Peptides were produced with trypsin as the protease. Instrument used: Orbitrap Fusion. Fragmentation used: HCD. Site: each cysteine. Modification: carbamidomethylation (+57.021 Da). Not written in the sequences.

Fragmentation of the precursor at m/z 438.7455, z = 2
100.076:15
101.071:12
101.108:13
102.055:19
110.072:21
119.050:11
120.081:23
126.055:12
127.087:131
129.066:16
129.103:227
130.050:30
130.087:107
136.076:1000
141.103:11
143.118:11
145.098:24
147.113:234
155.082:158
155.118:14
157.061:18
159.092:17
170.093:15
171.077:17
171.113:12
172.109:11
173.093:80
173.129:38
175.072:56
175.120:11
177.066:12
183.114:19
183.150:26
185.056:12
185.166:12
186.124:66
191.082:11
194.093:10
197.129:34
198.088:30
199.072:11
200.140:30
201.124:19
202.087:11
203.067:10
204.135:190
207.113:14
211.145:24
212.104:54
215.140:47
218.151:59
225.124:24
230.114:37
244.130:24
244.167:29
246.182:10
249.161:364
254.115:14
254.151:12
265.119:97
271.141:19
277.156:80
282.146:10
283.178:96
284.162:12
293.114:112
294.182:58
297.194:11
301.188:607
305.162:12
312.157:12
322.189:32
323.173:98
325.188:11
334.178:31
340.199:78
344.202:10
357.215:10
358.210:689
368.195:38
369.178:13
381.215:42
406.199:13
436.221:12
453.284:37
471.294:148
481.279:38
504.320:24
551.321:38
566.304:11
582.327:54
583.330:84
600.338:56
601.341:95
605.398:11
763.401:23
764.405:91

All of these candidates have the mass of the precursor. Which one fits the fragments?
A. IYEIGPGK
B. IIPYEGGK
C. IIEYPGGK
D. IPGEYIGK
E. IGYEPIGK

Select A (IYEIGPGK).

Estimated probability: 99%
Fragment ions: 101.108 imm K, 102.055 imm E, 127.087 internal GP-CO, 129.103 y1-H2O, 130.087 y1-NH3, 136.076 imm Y, 143.118 internal IG-CO, 147.113 y1, 155.082 internal GP, 171.113 internal IG, 186.124 y2-H2O, 204.135 y2, 212.104 internal GPG, 249.161 a2, 265.119 internal YE-CO, 277.156 b2, 283.178 y3-H2O, 284.162 y3-NH3, 293.114 internal YE, 301.188 y3, 325.188 internal IGPG, 340.199 y4-H2O, 358.210 y4, 406.199 b3, 471.294 y5, 582.327 y6-H2O, 600.338 y6, 763.401 y7